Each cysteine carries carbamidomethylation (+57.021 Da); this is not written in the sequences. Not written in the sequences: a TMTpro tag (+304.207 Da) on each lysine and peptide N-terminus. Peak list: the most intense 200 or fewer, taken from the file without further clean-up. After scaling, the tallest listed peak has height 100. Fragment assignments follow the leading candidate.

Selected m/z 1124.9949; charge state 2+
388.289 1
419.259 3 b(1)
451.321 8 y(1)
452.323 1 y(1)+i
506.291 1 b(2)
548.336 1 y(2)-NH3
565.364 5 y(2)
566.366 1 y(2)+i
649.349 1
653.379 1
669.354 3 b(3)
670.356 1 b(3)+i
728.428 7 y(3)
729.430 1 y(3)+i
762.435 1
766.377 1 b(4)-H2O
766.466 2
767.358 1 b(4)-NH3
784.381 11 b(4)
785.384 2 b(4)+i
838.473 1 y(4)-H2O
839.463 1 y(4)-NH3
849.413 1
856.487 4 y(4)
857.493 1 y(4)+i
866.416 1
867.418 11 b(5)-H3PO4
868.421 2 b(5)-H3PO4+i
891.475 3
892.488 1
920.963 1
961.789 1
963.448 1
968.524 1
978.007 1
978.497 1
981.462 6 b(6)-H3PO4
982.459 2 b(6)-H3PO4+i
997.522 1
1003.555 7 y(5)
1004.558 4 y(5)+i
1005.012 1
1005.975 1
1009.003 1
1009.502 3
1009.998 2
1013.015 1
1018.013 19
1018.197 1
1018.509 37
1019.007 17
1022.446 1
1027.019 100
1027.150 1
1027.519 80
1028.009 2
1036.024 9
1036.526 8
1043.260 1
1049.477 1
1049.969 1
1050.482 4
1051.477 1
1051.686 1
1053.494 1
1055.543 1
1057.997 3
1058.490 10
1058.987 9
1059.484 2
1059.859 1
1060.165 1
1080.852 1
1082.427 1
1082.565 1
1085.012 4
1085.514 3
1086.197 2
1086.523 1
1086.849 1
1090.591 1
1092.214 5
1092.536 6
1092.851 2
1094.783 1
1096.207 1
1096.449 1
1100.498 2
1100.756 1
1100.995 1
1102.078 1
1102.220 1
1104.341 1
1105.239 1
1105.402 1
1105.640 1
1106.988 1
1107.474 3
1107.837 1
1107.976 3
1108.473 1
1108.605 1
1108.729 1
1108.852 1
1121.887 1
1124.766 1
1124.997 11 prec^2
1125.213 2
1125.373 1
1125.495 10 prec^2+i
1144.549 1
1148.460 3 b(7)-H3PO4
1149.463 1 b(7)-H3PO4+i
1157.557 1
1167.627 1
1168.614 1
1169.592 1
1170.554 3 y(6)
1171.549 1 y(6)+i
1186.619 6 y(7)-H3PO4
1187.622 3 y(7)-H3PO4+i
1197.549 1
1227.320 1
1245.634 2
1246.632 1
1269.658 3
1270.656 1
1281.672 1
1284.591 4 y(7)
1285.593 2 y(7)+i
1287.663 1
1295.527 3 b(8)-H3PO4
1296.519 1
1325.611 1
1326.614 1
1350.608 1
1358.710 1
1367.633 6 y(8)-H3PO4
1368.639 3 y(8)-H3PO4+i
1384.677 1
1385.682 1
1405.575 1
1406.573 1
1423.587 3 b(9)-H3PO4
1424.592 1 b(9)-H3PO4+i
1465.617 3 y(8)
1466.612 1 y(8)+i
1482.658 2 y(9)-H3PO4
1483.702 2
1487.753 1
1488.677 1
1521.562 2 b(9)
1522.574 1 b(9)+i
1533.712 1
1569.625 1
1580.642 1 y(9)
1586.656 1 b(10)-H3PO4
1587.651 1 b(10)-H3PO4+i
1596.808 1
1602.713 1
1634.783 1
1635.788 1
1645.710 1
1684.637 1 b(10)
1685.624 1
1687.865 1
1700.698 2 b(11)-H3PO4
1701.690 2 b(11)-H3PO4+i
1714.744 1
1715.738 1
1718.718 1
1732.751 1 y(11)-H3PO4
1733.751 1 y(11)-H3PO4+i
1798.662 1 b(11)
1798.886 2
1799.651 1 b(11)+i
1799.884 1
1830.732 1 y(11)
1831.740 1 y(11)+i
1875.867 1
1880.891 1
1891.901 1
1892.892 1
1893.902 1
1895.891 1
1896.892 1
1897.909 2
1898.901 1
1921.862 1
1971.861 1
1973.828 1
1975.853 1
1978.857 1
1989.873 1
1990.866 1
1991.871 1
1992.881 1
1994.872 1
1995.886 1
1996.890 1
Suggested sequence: NSYDT(ph)NS(ph)FQYNK, 99%
Molecular formula: C80[13C]14H141N19[15N]4O36P2
Calculated mass: 2247.9736 Da
Source protein: Uncharacterized protein (PF3D7_0822900, Q8IB63)
Position in protein: 613-624
Protein's organism: Plasmodium falciparum
Measured neutral mass: 2247.975 Da
Order not shown by the fragments: none

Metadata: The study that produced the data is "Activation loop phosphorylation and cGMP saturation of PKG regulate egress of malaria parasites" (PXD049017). The sample analysed here came from Plasmodium falciparum 3D7. Recorded for this sample: strain: 3D7; material: schizonts; treatment: compound 2 for 2 h then washout for 15 min; extract: phosphopeptides (SMOAC TiO2 and Fe-NTA), high pH reversed-phase fraction; tmt mix: PKG-GFP control, pkg T695A and pkg T695E lines (rapamycin treated), 3 biological x 2 technical replicates; fraction: 4. Protease: trypsin. Instrument: Orbitrap Eclipse (fragmentation by CID).